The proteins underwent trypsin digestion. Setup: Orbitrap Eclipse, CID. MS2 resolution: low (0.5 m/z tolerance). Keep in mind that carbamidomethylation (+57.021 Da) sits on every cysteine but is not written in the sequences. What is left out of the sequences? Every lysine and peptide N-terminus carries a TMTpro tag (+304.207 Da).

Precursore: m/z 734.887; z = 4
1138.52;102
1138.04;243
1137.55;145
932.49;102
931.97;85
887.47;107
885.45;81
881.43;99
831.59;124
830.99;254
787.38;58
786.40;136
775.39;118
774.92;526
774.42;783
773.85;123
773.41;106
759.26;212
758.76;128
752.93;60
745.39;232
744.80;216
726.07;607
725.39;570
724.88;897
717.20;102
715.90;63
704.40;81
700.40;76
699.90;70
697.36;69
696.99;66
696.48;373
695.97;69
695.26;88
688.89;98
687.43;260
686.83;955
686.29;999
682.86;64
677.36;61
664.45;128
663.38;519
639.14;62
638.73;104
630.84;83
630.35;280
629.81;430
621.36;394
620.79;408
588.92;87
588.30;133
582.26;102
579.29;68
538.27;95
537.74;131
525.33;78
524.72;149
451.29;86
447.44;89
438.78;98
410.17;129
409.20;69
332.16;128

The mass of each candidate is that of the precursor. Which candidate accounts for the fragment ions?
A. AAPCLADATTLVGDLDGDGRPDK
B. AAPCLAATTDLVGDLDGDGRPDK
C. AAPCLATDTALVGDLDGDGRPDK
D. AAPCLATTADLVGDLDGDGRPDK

AAPCLADATTLVGDLDGDGRPDK, listed as A. Series b and y, matched ions: 20 for A, 16 for B, 16 for C and 16 for D.

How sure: confident, 99%
Marked peaks: y1 at 451.29, y3 at 663.38, y3^2 at 332.16, y5^2 at 438.78, y10^2 at 696.48, y11^2 at 724.88, y12^2 at 774.42, y14^2 at 881.43, y15^2 at 932.49, b2 at 447.44, b4 at 704.40, b5^2 at 409.20, b11^2 at 695.26, b12^2 at 744.80, b13^2 at 773.41, b15^2 at 887.47, b20^2 at 1138.04, y11-H2O^2 at 715.90, y14^3 or b9^2 at 588.30, b4-H2O or b11-H2O^2 at 686.29, y3+i at 664.45